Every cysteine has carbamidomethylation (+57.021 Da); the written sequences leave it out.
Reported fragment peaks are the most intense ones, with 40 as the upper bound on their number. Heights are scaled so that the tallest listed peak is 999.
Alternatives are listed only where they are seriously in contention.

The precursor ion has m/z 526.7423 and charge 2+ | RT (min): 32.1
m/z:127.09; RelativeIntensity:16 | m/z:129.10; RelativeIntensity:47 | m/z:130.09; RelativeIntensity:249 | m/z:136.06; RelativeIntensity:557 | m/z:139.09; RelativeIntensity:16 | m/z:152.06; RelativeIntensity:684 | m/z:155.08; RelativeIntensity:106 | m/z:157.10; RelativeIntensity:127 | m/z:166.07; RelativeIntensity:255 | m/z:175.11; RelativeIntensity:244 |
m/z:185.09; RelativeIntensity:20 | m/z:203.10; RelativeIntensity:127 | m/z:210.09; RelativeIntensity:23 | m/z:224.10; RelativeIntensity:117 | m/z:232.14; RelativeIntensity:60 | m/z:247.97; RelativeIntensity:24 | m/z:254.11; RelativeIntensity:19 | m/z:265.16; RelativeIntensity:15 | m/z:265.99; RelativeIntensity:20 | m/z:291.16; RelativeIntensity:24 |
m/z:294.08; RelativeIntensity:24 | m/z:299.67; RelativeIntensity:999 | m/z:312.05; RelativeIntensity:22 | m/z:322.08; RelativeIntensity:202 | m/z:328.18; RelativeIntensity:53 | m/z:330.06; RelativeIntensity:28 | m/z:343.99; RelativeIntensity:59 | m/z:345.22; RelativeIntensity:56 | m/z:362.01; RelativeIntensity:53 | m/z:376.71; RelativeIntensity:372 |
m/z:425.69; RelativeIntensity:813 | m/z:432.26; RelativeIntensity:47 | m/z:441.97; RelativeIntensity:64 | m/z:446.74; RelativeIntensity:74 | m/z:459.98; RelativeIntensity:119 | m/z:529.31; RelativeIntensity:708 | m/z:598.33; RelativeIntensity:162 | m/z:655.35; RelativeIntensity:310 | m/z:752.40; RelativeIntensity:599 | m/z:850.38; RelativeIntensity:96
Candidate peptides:
1. TTPGS(ph)PSLGR - 0.99
Modifications: phosphorylation on S5 | Precursor mass error: +0.1 ppm | Matched intensity: 66% | Cleavages seen: 5 of 9 | Source protein: Tensin-1 (TNS1, Q9HBL0) | Protein positions: 1369-1378 | Organism: Homo sapiens | Neutral mass: 1051.470 Da | Termini: one end was not made by the enzyme
Fragment assignments:
m/z:127.09; RelativeIntensity:16; ann:internal-PG-CO | m/z:129.10; RelativeIntensity:47; ann:? | m/z:130.09; RelativeIntensity:249; ann:? | m/z:136.06; RelativeIntensity:557; ann:? | m/z:139.09; RelativeIntensity:16; ann:? | m/z:152.06; RelativeIntensity:684; ann:? | m/z:155.08; RelativeIntensity:106; ann:internal-PG | m/z:157.10; RelativeIntensity:127; ann:? | m/z:166.07; RelativeIntensity:255; ann:? | m/z:175.11; RelativeIntensity:244; ann:a2 |
m/z:185.09; RelativeIntensity:20; ann:b2-H2O | m/z:203.10; RelativeIntensity:127; ann:b2 | m/z:210.09; RelativeIntensity:23; ann:? | m/z:224.10; RelativeIntensity:117; ann:? | m/z:232.14; RelativeIntensity:60; ann:y2 | m/z:247.97; RelativeIntensity:24; ann:? | m/z:254.11; RelativeIntensity:19; ann:? | m/z:265.16; RelativeIntensity:15; ann:y5²⁺ | m/z:265.99; RelativeIntensity:20; ann:? | m/z:291.16; RelativeIntensity:24; ann:? |
m/z:294.08; RelativeIntensity:24; ann:? | m/z:299.67; RelativeIntensity:999; ann:y6-H3PO4²⁺ | m/z:312.05; RelativeIntensity:22; ann:? | m/z:322.08; RelativeIntensity:202; ann:internal-PGS(ph) | m/z:328.18; RelativeIntensity:53; ann:y7-H3PO4²⁺ | m/z:330.06; RelativeIntensity:28; ann:? | m/z:343.99; RelativeIntensity:59; ann:? | m/z:345.22; RelativeIntensity:56; ann:y3 | m/z:362.01; RelativeIntensity:53; ann:? | m/z:376.71; RelativeIntensity:372; ann:y8-H3PO4²⁺ |
m/z:425.69; RelativeIntensity:813; ann:y8²⁺ | m/z:432.26; RelativeIntensity:47; ann:y4 | m/z:441.97; RelativeIntensity:64; ann:? | m/z:446.74; RelativeIntensity:74; ann:? | m/z:459.98; RelativeIntensity:119; ann:? | m/z:529.31; RelativeIntensity:708; ann:y5 | m/z:598.33; RelativeIntensity:162; ann:y6-H3PO4 | m/z:655.35; RelativeIntensity:310; ann:y7-H3PO4 | m/z:752.40; RelativeIntensity:599; ann:y8-H3PO4 | m/z:850.38; RelativeIntensity:96; ann:y8

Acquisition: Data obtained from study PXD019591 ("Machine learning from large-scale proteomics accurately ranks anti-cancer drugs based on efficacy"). The biological source of the sample is Homo sapiens. Recorded for this sample: material: cancer cell line. Proteolysis: trypsin. Source instrument: Q Exactive Plus.